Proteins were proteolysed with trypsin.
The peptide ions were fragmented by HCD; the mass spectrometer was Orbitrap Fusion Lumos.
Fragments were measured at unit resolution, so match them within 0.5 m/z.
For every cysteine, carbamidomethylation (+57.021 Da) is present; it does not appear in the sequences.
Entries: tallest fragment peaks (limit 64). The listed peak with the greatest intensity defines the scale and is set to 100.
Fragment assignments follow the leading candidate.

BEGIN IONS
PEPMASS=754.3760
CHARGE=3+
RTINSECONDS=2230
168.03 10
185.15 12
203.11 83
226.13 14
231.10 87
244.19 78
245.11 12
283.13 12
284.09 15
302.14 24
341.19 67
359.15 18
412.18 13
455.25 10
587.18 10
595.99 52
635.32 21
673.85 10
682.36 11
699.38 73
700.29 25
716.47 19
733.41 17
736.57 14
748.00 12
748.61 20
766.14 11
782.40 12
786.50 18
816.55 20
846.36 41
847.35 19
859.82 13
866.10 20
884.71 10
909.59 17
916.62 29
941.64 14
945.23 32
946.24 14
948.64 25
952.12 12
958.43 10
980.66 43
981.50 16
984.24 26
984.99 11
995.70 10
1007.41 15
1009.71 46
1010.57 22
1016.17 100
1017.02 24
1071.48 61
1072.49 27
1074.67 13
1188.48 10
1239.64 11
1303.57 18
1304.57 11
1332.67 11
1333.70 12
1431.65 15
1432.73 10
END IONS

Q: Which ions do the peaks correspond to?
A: 203.11 is a2, 226.13 is y2-18, 231.10 is b2, 244.19 is y2, 284.09 is b3-18, 302.14 is b3, 341.19 is y3, 359.15 is b4, 412.18 is b5-18, 455.25 is y4, 635.32 is y17^3, 682.36 is y6-17, 699.38 is y6, 700.29 is y6 iso1, 716.47 is y12^2, 748.61 is precursor-18^3, 766.14 is y13^2, 816.55 is y14^2, 846.36 is y7, 847.35 is y7 iso1, 866.10 is y15^2, 916.62 is y16^2, 952.12 is y17^2 or b18-18^2, 958.43 is b10, 980.66 is y18^2, 1009.71 is b19^2, 1016.17 is y19^2, 1188.48 is y10 or b12, 1303.57 is y11, 1304.57 is y11 iso1, 1431.65 is y12, 1432.73 is y12 iso1

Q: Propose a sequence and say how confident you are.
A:
* TEAGATVTVKDDQVFPM[+15.9949]NPPK	99%

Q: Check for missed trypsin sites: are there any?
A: The peptide has 1, after K10.